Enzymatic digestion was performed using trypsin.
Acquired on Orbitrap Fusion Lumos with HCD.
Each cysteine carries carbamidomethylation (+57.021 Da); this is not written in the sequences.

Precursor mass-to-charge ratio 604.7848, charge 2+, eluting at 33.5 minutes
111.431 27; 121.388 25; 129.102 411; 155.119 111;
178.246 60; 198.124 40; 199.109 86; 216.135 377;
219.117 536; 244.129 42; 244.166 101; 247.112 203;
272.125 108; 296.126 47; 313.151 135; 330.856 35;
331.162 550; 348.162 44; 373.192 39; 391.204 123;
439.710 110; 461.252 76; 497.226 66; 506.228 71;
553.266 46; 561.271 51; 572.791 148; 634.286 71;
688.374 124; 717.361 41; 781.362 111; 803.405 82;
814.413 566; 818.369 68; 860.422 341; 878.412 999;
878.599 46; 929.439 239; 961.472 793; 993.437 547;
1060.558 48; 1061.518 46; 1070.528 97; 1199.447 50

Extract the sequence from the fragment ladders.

The precursor at m/z 604.7848, charge 2+, has a neutral mass of 1207.555 Da.

y series | from C-terminus | start H2O + H+ (19.018):
y2 244.166: +225.148 = a gap (could be K + P, in either order)
y3 391.204: +147.038 = M(+15.99)
y4 506.228: +115.024 = D
y5 634.286: +128.058 = Q
y6 781.362: +147.076 = F
y7 878.412: +97.050 = P
y8 993.437: +115.025 = D
Difference between MH+ and the last y ion: 215.13 = a gap (could be K + S, in either order)

Beginning at a proton (1.007), read the b ions from the N-terminus:
b2 216.135: +215.128 = a gap (could be K + S, in either order)
b3 331.162: +115.027 = D
b(n) 818.369: +487.207 = residues left unassigned
(MH+ - H2O) less the final b ion: 372.18 = residues left unassigned

Together the steps give [215.128]DPFQDM[Oxidation][225.148], with each open stretch written as its mass.

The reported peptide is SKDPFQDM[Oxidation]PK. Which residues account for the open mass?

The gap of 215.128 is SK, calculated 215.127.
The gap of 225.148 is PK, calculated 225.148.
The whole peptide comes to 1207.554 Da, against 1207.555 measured.

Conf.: almost certain, 99%
Assigned peaks:
ion	m/z
y2+	244.166
y3+	391.204
y4+	506.228
y5+	634.286
y6+	781.362
y7+	878.412
y7++	439.710
y8+	993.437
y8++	497.226
y9++	561.271
b2+	216.135
b3+	331.162
b7+	818.369
y1-H2O+	129.102
y3-H2O+	373.192
y6-CH4SO+	717.361
y7-CH4SO+	814.413
y8-CH4SO+	929.439
b2-H2O+	198.124
b2-NH3+	199.109
b3-H2O+	313.151
p-CH4SO++	572.791
internal KD	244.129